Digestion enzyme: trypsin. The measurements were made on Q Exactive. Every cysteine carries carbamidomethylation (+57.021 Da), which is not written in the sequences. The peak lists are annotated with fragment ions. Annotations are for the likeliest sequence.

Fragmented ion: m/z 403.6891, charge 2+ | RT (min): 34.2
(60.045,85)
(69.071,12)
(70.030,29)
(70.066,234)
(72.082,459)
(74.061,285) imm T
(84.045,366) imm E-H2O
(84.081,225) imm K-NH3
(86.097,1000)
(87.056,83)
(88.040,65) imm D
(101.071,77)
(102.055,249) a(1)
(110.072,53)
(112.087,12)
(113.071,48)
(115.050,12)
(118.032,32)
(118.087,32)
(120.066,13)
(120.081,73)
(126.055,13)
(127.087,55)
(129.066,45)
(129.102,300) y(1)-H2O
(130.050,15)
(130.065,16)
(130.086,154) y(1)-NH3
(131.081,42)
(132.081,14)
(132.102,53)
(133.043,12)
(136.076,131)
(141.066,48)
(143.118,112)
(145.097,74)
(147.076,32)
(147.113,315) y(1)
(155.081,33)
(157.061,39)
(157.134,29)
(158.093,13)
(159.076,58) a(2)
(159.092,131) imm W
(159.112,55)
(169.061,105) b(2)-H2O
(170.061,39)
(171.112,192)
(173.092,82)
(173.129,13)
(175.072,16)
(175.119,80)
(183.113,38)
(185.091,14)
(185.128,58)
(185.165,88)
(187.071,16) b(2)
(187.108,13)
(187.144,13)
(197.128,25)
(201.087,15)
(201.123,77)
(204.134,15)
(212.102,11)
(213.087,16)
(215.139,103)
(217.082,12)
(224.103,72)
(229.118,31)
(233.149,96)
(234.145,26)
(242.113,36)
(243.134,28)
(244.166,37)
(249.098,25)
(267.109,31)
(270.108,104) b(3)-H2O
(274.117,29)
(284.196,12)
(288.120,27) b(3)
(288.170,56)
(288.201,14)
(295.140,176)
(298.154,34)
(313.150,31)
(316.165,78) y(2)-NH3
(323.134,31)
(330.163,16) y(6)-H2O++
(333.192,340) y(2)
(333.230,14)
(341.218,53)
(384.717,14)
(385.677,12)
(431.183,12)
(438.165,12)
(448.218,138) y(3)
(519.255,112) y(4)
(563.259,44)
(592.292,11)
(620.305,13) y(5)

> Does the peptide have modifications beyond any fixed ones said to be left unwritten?
No.

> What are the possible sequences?
EGTADWK
Confidence in the match: 99%
Next best: none close

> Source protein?
Myosin-binding protein H (mybphb, A6H8Q3), residues 159 to 165.

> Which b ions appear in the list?
b2 and b3.

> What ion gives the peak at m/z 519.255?
m/z 519.255 is y(4): the last 4 residues (ADWK), charge 1+.

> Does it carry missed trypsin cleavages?
None present.